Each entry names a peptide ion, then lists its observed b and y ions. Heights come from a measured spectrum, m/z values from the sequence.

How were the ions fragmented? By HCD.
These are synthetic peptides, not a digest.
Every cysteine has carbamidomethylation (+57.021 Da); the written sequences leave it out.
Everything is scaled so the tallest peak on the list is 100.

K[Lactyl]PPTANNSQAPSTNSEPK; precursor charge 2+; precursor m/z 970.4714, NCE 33
147.113 15 y1
244.166 100 y2
298.176 37 b2
859.416 77 y8
870.413 78 y17^2
930.453 19 y9
1081.527 37 b10
1145.543 23 y11
1373.629 21 y13
1642.767 32 y16

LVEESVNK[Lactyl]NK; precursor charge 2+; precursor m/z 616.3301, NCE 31
147.113 61 y1
213.160 42 b2
261.156 28 y2
342.202 14 b3
381.211 1 y6^2
461.272 11 y3
471.245 24 b4
486.256 15 b8^2
558.277 49 b5
575.315 26 y4
674.383 100 y5
761.415 22 y6
771.388 2 b7
890.458 15 y7
971.504 1 b8
1019.500 48 y8
1085.547 4 b9
1118.569 11 y9

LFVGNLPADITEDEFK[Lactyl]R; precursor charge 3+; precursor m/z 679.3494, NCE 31
175.119 52 y1
261.160 63 b2
261.655 3 y3^2
326.177 2 y4^2
360.228 8 b3
375.235 28 y2
383.690 2 y5^2
417.250 4 b4
448.211 1 y6^2
498.735 4 y7^2
522.303 46 y3
531.293 19 b5
555.277 1 y8^2
644.377 44 b6
648.309 1 y10^2
651.346 46 y4
696.836 13 y11^2
741.429 1 b7
753.378 1 y12^2
766.373 100 y5
812.466 3 b8
838.910 1 y14^2
888.444 1 y15^2
895.416 71 y6
927.493 21 b9
931.465 1 b16^2
996.463 84 y7
1040.578 4 b10
1109.547 9 y8
1141.625 1 b11
1224.574 8 y9
1270.668 1 b12
1295.611 8 y10
1385.695 1 b13
1392.664 15 y11
1505.748 1 y12

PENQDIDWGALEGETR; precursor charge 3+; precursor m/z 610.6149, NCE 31
175.119 52 y1
227.103 9 b2
276.167 50 y2
296.140 1 y5^2
341.146 13 b3
352.682 12 y6^2
405.209 8 y3
462.231 99 y4
469.204 18 b4
584.231 48 b5
591.273 100 y5
697.315 19 b6
704.357 77 y6
775.394 24 y7
812.342 50 b7
832.416 57 y8
998.421 9 b8
1018.495 10 y9
1055.443 6 b9
1126.480 14 b10
1133.522 13 y10
1425.628 1 b13

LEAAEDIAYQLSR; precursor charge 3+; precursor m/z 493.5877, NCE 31
175.119 70 y1
243.134 81 b2
252.150 4 y4^2
262.151 30 y2
314.171 23 b3
333.682 14 y5^2
375.235 54 y3
385.208 24 b4
483.256 6 y8^2
503.294 96 y4
514.251 6 b5
583.296 2 y10^2
629.278 38 b6
666.357 100 y5
737.394 45 y6
742.362 15 b7
813.399 11 b8
850.478 3 y7
965.505 1 y8
976.462 2 b9

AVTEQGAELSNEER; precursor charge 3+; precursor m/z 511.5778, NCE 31
171.113 35 b2
175.119 59 y1
272.160 14 b3
304.162 24 y2
317.643 4 y5^2
401.203 4 b4
433.204 23 y3
502.736 21 y9^2
529.262 8 b5
547.247 41 y4
566.765 1 y10^2
586.283 11 b6
631.286 3 y11^2
634.279 100 y5
657.320 9 b7
747.363 39 y6
786.363 14 b8
876.406 17 y7
899.447 1 b9
947.443 4 y8
986.479 3 b10
1004.464 14 y9
1132.523 5 y10

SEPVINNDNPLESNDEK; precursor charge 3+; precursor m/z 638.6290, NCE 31
147.113 37 y1
217.082 53 b2
276.155 32 y2
314.135 8 b3
391.182 15 y3
413.203 31 b4
417.696 1 y7^2
466.222 37 y8^2
505.225 9 y4
523.243 7 y9^2
526.287 17 b5
592.257 38 y5
721.300 100 y6
751.342 8 y13^2
834.384 32 y7
849.402 11 y15^2
931.437 60 y8
983.443 9 b9
1045.480 4 y9
1274.550 2 y11
1501.677 4 y13

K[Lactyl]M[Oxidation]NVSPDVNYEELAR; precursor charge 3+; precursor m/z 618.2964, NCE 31
175.119 90 y1
246.156 11 y2
309.166 1 y5^2
324.655 5 b5^2
348.159 85 b2
390.698 11 y6^2
430.695 2 b7^2
462.202 35 b3
480.229 6 b8^2
488.283 60 y4
537.250 5 b9^2
554.767 1 y9^2
561.270 73 b4
617.325 100 y5
646.810 6 y11^2
648.302 72 b5
753.365 5 y13^2
780.389 74 y6
804.367 2 b13^2
826.883 5 y14^2
860.382 37 b7
894.432 77 y7
959.450 12 b8
993.500 19 y8
1073.493 7 b9
1108.527 8 y9
1205.580 8 y10
1292.612 4 y11
1505.723 1 y13

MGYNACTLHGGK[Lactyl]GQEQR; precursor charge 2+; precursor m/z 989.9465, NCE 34
175.119 19 y1
303.178 27 y2
352.133 14 b3
931.459 90 y8
1068.518 100 y9
1181.602 45 y10
1282.650 27 y11

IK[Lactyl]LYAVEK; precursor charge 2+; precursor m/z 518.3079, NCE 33
147.113 29 y1
276.155 26 y2
314.207 53 b2
375.224 21 y3
427.292 9 b3
446.261 24 y4
461.766 10 y7^2
590.355 3 b4
609.324 40 y5
661.392 6 b5
722.408 100 y6
760.460 8 b6
922.524 69 y7

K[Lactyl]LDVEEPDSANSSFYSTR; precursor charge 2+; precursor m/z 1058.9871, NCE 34
175.119 11 y1
276.167 2 y2
314.207 28 b2
363.199 7 y3
429.234 75 b3
526.262 8 y4
528.303 8 b4
657.345 5 b5
673.330 6 y5
760.362 5 y6
786.388 3 b6
847.394 9 y7
961.437 9 y8
1032.474 8 y9
1119.506 36 y10
1234.533 5 y11
1331.586 100 y12
1444.644 2 b13
1460.629 21 y13
1589.671 25 y14
1688.740 6 y15
1803.767 8 y16